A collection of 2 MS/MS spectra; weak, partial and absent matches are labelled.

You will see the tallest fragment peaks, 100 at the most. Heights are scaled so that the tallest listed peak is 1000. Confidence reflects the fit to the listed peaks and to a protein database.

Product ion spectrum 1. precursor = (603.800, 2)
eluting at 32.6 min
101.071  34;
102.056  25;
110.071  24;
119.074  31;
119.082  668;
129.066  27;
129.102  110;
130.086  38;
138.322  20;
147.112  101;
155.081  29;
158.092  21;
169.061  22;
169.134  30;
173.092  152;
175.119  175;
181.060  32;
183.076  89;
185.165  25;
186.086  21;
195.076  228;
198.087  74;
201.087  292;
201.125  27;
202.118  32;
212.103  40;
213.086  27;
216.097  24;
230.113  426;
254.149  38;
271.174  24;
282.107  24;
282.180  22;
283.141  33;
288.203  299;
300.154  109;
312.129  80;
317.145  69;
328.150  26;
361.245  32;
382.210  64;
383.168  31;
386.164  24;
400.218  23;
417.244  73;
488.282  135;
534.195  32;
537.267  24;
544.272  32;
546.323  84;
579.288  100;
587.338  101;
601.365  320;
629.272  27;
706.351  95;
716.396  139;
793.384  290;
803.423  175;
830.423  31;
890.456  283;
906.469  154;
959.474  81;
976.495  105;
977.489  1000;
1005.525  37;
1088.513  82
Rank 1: TQSSSN[+0.9840]LAELR (0.99)
Peak labels:
- 175.119: y(1) +R
- 288.203: y(2) +L
- 417.244: y(3) +E
- 488.282: y(4) +A
- 601.365: y(5) +L
- 716.396: y(6) +N[+0.9840]
- 803.423: y(7) +S
- 890.456: y(8) +S
- 977.489: y(9) +S
- 230.113: b(2) +TQ
- 317.145: b(3) +S
- 158.092: y(1)-NH3
- 271.174: y(2)-NH3
- 400.218: y(3)-NH3
- 959.474: y(9)-H2O
- 1088.513: y(10)-NH3
- 544.272: y(10)-H2O 2+
- 212.103: b(2)-H2O
- 213.086: b(2)-NH3
- 386.164: b(4)-H2O
- 202.118: a(2)
- 173.092: AE-CO internal
- 183.076: AE-H2O internal
- 198.087: QS-H2O internal
- 201.087: AE internal
- 216.097: QS internal
- 300.154: N[+0.9840]LA internal
- 101.071: Imm-Q
- 102.056: Imm-E

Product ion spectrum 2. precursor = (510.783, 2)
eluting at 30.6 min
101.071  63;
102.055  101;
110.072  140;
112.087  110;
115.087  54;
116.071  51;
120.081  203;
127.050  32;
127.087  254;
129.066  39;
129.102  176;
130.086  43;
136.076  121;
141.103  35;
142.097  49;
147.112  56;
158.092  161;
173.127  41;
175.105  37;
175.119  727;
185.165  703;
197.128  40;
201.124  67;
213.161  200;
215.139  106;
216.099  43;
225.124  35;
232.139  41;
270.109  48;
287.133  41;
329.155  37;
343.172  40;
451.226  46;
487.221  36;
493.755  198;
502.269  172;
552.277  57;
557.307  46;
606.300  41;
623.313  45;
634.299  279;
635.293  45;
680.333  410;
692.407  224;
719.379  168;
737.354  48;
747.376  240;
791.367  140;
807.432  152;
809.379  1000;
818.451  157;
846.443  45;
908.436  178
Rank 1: [+57.0215]-RDGTFLVR (0.70)
Peak labels:
- 175.119: y(1) +R
- 692.407: y(6)
- 807.432: y(7) +D
- 329.155: b(2) +[+57.0215]-RD
- 487.221: b(4) +GT
- 747.376: b(6) +FL
- 846.443: b(7) +V
- 158.092: y(1)-NH3
- 719.379: a(6)
- 818.451: a(7)
- 502.269: parent-NH3 2+
- 112.087: Imm-R-NH3
- 120.081: Imm-F

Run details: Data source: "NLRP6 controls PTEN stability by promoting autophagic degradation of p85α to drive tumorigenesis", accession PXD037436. The sample was taken from Homo sapiens. Experimental condition: treatment: Flag-p85α plasmid transfection; extract: anti-Flag immunoprecipitation, SDS-PAGE in-gel digest. Cleaved with trypsin. MS2 spectra: HCD, acquired on Q Exactive.